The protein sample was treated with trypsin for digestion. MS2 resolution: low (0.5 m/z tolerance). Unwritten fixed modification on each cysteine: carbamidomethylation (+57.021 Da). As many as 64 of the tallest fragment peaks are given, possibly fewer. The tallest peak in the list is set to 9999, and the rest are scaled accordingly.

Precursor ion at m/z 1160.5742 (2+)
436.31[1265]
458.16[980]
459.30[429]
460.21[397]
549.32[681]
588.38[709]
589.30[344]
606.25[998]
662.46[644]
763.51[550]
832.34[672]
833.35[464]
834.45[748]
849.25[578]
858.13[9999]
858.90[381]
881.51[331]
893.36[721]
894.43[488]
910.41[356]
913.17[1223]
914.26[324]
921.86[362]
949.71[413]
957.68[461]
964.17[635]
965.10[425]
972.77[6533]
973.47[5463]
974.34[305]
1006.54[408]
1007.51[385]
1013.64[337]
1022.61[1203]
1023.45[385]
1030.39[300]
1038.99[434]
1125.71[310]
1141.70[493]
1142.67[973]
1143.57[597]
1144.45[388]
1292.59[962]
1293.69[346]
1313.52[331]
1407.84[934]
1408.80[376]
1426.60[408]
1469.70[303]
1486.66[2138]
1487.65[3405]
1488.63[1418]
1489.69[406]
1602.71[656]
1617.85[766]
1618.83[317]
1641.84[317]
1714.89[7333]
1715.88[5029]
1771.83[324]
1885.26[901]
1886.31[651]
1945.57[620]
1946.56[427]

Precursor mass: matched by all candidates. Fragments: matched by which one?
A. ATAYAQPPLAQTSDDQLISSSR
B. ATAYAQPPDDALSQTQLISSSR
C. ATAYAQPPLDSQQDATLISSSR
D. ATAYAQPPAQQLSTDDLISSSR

C - ATAYAQPPLDSQQDATLISSSR. Matches among the b and y ions: 14 for A, 13 for B, 19 for C and 12 for D.

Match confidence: 99%
Fragment assignments:
436.31	y4
549.32	y5
662.46	y6
763.51	y7
834.45	y8
949.71	y9
1292.59	y12
1407.84	y13
1617.85	y15
1714.89	y16
858.13	y16 2+
957.68	y18 2+
1038.99	y19 2+
606.25	b6
1486.66	b14
1771.83	b17
588.38	b6-H2O
1469.70	b14-NH3
1641.84	b16-NH3
913.17	y17-H2O 2+ or b9
1293.69	y12 M+1
1408.80	y13 M+1
1618.83	y15 M+1
1715.88	y16 M+1